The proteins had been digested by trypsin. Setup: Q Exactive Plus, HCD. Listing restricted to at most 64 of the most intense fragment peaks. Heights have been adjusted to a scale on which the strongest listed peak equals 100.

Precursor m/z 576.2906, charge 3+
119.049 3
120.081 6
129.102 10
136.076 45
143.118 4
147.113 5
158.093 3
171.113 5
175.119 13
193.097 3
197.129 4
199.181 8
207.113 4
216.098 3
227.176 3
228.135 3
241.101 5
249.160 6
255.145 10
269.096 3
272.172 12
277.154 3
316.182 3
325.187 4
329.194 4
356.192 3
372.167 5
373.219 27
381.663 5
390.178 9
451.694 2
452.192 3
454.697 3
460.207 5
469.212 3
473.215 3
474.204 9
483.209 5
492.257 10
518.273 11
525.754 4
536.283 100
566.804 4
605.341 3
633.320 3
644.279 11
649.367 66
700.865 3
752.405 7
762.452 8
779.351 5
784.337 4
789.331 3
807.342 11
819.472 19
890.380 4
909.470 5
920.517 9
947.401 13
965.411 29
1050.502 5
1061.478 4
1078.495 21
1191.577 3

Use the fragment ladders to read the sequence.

From precursor m/z 576.2906 and charge 3+, the neutral mass comes to 1725.850 Da.

From a start of water plus a proton (19.018), the y ions read from the C-terminal end:
y1 175.119: +156.101 = R
y2 272.172: +97.053 = P
y3 373.219: +101.047 = T
y4 536.283: +163.064 = Y
y5 649.367: +113.084 = L/I
y6 762.452: +113.085 = L/I
y7 819.472: +57.020 = G
y8 920.517: +101.045 = T
The gap from the last y ion to the whole peptide (MH+) is 806.34, which corresponds to an unread stretch

b series (read from the N-terminus; start 1.007, a proton):
b 372.167: +371.160 = an unread stretch
b 473.215: +101.048 = T
b 644.279: +171.064 = a mass that would fit G + N
b 807.342: +163.063 = Y
b 965.411: +158.069 = a mass that would fit A + S, or G + T
b 1078.495: +113.084 = L/I
b 1191.577: +113.082 = L/I

Together the steps give [371.160]T[171.064]YTGLLYTPR, with each open stretch written as its mass. Leu and Ile weigh the same, so both are written L.

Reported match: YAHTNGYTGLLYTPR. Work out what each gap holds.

- YAH: calculated 371.159, observed 371.160
- NG: calculated 171.064, observed 171.064
The peptide's calculated mass is 1725.847 Da.

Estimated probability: 99%
Peak labels:
136.076: immonium Y
143.118: internal GL-CO
158.093: y1-NH3
171.113: internal GL
175.119: y1
199.181: internal LL-CO
207.113: a2
216.098: internal TN
227.176: internal LL
249.160: internal LY-CO
255.145: y2-NH3
272.172: y2
277.154: internal LY
316.182: y5-H2O 2+
325.187: y5 2+
356.192: y3-NH3
372.167: b3
373.219: y3
454.697: b8 2+
473.215: b4
474.204: b9-H2O 2+
483.209: b9 2+
518.273: y4-H2O
536.283: y4
644.279: b6
649.367: y5
762.452: y6
779.351: a7
789.331: b7-H2O
807.342: b7
819.472: y7
890.380: b8-H2O
920.517: y8
947.401: b9-H2O
965.411: b9
1050.502: a10
1061.478: b10-NH3
1078.495: b10
1191.577: b11